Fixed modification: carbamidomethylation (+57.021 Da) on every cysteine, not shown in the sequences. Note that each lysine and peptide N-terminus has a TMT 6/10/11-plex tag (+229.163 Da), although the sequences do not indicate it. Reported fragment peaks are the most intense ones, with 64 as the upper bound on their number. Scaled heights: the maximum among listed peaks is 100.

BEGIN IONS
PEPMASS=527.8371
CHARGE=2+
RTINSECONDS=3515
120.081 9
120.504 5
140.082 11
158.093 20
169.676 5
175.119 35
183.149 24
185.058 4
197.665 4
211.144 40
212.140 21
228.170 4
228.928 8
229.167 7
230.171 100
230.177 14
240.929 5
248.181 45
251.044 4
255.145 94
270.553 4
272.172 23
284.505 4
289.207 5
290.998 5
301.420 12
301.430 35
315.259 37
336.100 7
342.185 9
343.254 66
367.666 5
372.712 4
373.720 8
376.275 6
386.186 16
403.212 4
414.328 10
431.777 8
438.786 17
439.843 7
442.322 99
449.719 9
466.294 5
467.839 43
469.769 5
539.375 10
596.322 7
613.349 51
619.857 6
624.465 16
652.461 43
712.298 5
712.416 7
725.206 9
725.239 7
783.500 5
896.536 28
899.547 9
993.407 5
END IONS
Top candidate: LVPLMPR [very high]
Modifications: only the fixed ones
Molecular formula: C46[13C]4H88N11[15N]O10S
Monoisotopic mass: 1053.6572 Da
Share of listed intensity explained: 64%
Bond coverage: 6 of 6
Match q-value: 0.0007
Order not shown by the fragments: none
Marked peaks: 158.093: y1-17; 175.119: y1; 183.149: internal-PL-28; 211.144: internal-PL; 230.171: cleaved tag; 255.145: y2-17; 272.172: y2; 315.259: a1; 342.185: internal-PLM; 343.254: b1; 386.186: y3-17; 403.212: y3; 414.328: a2; 442.322: b2; 539.375: b3; 596.322: y5-17; 613.349: y5; 624.465: a4; 652.461: b4; 712.416: y6; 783.500: b5

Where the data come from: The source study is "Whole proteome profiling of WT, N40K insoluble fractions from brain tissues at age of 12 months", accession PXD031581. The sample was obtained from Mus musculus. Conditions of this sample: run type: fraction series; material: hippocampus; time: 12 months of age; extract: RIPA-insoluble fraction (8 M urea, 2% SDS); tmt mix: wild type and N40K transgenic; fraction: 36. Protease used: trypsin. MS/MS on Q Exactive HF, fragmentation by HCD.